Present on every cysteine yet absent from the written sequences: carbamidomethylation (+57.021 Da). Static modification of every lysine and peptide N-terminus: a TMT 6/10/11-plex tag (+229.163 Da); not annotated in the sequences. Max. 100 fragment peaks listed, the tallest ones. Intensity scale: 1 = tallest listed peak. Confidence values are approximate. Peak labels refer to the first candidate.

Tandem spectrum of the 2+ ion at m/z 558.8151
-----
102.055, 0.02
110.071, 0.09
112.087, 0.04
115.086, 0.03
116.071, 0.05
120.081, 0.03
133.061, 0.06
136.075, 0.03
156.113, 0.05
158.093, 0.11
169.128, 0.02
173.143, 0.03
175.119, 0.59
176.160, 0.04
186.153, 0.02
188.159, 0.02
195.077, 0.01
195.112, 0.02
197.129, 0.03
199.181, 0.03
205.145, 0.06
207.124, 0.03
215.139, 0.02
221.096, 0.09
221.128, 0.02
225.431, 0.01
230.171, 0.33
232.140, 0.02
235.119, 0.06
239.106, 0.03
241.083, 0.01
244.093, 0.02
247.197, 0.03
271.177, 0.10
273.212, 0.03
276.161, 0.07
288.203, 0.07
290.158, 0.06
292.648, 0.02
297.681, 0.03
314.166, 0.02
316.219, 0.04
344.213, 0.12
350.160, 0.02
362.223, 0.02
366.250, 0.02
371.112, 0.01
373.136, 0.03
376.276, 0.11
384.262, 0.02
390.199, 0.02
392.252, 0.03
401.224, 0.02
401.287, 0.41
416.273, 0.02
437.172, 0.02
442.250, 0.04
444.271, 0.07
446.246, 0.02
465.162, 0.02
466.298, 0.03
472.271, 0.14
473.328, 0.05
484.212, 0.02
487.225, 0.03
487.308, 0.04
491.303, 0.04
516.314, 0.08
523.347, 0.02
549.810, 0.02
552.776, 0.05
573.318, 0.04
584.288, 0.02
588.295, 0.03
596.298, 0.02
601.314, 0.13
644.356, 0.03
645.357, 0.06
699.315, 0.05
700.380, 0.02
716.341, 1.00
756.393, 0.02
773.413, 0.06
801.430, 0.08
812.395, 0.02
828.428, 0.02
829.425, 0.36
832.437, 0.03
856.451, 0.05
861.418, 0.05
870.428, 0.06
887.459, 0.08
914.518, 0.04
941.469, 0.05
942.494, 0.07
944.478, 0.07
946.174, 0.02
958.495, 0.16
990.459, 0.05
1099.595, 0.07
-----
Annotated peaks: {"y1+ +R": 175.12, "y2+ +L": 288.20, "y3+ +L": 401.29, "y4+ +D": 516.31, "y5+ +E": 645.36, "y6+ +Q": 773.41, "b1+ +N": 344.21, "b2+ +Q": 472.27, "b3+ +E": 601.31, "b4+ +D": 716.34, "b5+ +L": 829.43, "y1-NH3+": 158.09, "y2-NH3+": 271.18, "y3-NH3+": 384.26, "y6-NH3+": 756.39, "b3-NH3+": 584.29, "b4-NH3+": 699.32, "b5-NH3+": 812.40, "a1+": 316.22, "a3+": 573.32, "a5+": 801.43, "prec-H2O++": 549.81, "int. QED": 373.14, "imm E": 102.06, "imm R-NH3": 112.09, "cleaved tag": 230.17}
Possible sequences:
- NQEDLLR | secure, 99%
Modifications: only the fixed ones; Mass error: +1.7 ppm; Protein match: Diphthine--ammonia ligase (DPH6, Q7L8W6)

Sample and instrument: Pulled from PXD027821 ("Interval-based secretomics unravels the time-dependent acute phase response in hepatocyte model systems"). This one is from Homo sapiens. Recorded for this sample: material: secretome (cell culture supernatant). The protein sample was treated with trypsin for digestion. Instrument = Q Exactive.